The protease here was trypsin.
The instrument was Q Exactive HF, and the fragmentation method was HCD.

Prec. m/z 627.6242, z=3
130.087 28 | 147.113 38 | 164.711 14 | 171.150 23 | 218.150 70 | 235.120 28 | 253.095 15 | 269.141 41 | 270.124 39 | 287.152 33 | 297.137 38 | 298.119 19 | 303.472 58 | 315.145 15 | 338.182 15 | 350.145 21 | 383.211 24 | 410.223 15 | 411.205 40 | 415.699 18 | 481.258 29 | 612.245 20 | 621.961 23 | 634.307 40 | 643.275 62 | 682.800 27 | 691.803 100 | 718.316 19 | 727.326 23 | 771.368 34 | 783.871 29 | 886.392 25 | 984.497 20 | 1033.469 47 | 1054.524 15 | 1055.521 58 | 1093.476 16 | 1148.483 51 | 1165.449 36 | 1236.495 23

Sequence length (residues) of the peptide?
A total of 16 residues.

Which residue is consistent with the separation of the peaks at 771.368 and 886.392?
A difference of 115.024 is observed; it matches aspartate (D), residue mass 115.027.

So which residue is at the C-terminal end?
Lysine (K).

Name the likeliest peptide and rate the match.
QWIAPHDFDHSEAEAK (confidence 99%)

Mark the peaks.
y12(2+) at 691.803 | y2 at 218.150 | y11(2+) at 643.275 | y10 at 1148.483 | y9 at 1033.469 | y6 at 634.307 | b3-17 at 411.205 | y1 at 147.113 | b2-18 at 297.137 | y7 at 771.368 | a2 at 287.152 | b4-18 at 481.258 | y14(2+) at 783.871 | y1-17 at 130.087 | PH internal at 235.120 | y12-18(2+) at 682.800 | y8 at 886.392 | y13(2+) at 727.326 | PHD internal at 350.145 | PHDFD internal at 612.245 | b2-17 at 298.119 | y13-18(2+) at 718.316 | b7-18(2+) at 415.699 | b9-17 at 1093.476 | HD internal at 253.095 | b2 at 315.145 | b3-18 at 410.223

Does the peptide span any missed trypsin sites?
Missed sites: 0.

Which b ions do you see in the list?
b2.

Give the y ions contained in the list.
y1, y2, y6, y7, y8, y9, y10, y11, y12, y13 and y14.